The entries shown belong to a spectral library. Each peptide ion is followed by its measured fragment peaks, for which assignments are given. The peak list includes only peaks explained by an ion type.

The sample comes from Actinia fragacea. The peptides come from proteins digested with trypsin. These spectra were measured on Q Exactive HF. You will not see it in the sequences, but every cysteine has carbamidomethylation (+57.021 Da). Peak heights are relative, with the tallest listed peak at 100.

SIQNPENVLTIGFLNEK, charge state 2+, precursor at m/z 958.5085
101.071	49	Q immonium
120.081	18	F immonium
173.128	71	a2
201.123	25	b2
228.135	13	int(LN)
243.108	60	int(QN)
329.181	42	b3
341.145	22	int(NPE)
390.197	31	y3
440.212	26	int(PENV)
503.280	15	y4
650.346	18	y5
707.369	100	y6
820.454	38	y7
921.508	68	y8
1034.585	77	y9
1133.655	20	y10
1247.689	31	y11
1473.788	92	y13
1587.836	22	y14
1588.826	28	y14 13C
Match confidence: near certain, 99%

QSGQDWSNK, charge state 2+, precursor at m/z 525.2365
101.071	36	a1
129.102	100	y1-H2O
130.086	23	y1-NH3
147.112	44	y1
159.091	21	W immonium
186.087	22	int(GQ)
188.102	11	a2
198.086	18	b2-H2O
199.071	11	b2-NH3
261.155	22	y2
273.117	20	b3
302.114	10	int(DW)
348.187	40	y3
389.184	9	y6^2+
498.192	33	b5-H2O
516.228	50	p-H2O^2+
534.264	27	y4
649.290	30	y5
684.269	11	b6-H2O
760.322	20	y6-NH3
771.302	12	b7-H2O
834.372	19	y7
921.396	22	y8
Match confidence: near certain, 99%